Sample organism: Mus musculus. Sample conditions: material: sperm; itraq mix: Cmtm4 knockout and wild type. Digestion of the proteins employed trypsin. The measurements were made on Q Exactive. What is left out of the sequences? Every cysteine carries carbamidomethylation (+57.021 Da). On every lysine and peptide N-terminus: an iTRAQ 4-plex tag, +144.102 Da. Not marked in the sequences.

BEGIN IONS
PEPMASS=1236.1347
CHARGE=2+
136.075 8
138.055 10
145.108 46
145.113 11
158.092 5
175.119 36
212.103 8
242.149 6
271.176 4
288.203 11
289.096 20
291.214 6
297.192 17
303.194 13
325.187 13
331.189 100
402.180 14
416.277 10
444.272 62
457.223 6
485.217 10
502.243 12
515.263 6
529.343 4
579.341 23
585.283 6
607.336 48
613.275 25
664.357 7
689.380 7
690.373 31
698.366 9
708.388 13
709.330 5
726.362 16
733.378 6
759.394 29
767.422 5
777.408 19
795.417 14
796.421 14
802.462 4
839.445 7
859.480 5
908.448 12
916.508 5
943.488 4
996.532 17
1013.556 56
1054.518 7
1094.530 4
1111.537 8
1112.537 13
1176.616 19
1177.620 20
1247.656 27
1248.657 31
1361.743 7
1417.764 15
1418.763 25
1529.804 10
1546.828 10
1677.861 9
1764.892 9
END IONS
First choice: WLYTSMQGIAYPGGICQILR (secure, 99%)
Mods: only the fixed ones
Chemical formula: C110[13C]3H175N28[15N]O29S2
Calculated mass: 2470.2623 Da
Precursor mass error: -3.0 ppm
Explained intensity: 80%
Cleavages seen: 17 of 19
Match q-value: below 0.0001
Organism: Mus musculus
Residues the ladder does not order: M6-Q7, Q17-I18
Annotated peaks:
- b1, 331.189
- b2, 444.272
- y9, 1013.556
- b3, 607.336
- tag ion, 145.108
- y1, 175.119
- b4-H2O, 690.373
- y11 iso1, 1248.657
- y11, 1247.656
- y13 iso1, 1418.763
- int(PGGICQ), 613.275
- a3, 579.341
- int(CQ), 289.096
- y10 iso1, 1177.620
- b5-H2O, 777.408
- y10, 1176.616
- y9-NH3, 996.532
- y13, 1417.764
- b5 iso1, 796.421
- int(ICQ), 402.180
- b5, 795.417
- int(PGGI), 325.187
- a1, 303.194
- b4, 708.388
- b6-H2O, 908.448
- y2, 288.203
- int(PGGIC), 485.217
- a2, 416.277
- b15-H2O, 1764.892
- int(PGG), 212.103
- b8, 1111.537
- Y immonium, 136.075
- b7, 1054.518
- y5, 689.380
- int(ICQI), 515.263
- int(QI), 242.149
- y7, 859.480
- a5, 767.422
- y1-NH3, 158.092
- y8, 916.508
- y6, 802.462
- y4, 529.343
- y2-NH3, 271.176